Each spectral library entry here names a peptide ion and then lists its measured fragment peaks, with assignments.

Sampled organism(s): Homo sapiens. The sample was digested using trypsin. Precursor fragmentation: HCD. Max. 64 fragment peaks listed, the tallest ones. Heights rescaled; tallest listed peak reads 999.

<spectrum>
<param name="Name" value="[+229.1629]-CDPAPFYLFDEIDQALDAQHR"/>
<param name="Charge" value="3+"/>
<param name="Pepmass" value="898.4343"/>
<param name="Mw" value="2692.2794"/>
<mzs>120.081 136.076 175.119 201.105 217.134 227.914 229.101 230.170 234.124 245.077 245.129 248.180 251.121 260.107 262.119 280.166 329.238 357.178 367.199 371.157 376.169 376.276 442.324 448.206 473.329 499.795 511.274 528.779 555.408 569.331 588.302 616.297 626.297 626.864 636.395 637.396 642.437 643.442 695.465 713.477 739.389 746.372 785.484 794.447 810.425 832.424 860.417 881.480 921.459 938.483 972.549 995.481 999.589 1019.555 1023.477 1053.505 1083.626 1084.628 1154.669 1155.671 1166.591 1252.736 1410.665 2242.447</mzs>
<intensities>428 612 106 106 66 249 171 311 93 74 70 93 69 67 139 76 92 145 96 177 171 210 107 331 999 108 303 65 106 63 83 689 109 76 80 218 69 76 70 383 131 75 63 90 79 92 484 74 127 168 76 109 78 69 295 169 102 163 138 160 79 64 74 64</intensities>
<annotation>"imm(F)" "imm(Y)" "y1" "" "" "" "" "intact tag" "" "" "" "" "" "" "" "" "" "IDQ internal" "" "" "" "" "" "b2" "" "" "y4" "" "" "" "a4" "b4" "y5" "" "" "" "" "" "" "" "y6" "" "" "" "y7" "a6" "b6" "" "y8-NH3" "y8" "" "a7" "" "" "b7" "y9" "" "" "" "" "y10" "" "y12" ""</annotation>
</spectrum>
Estimated confidence: very strong, 99%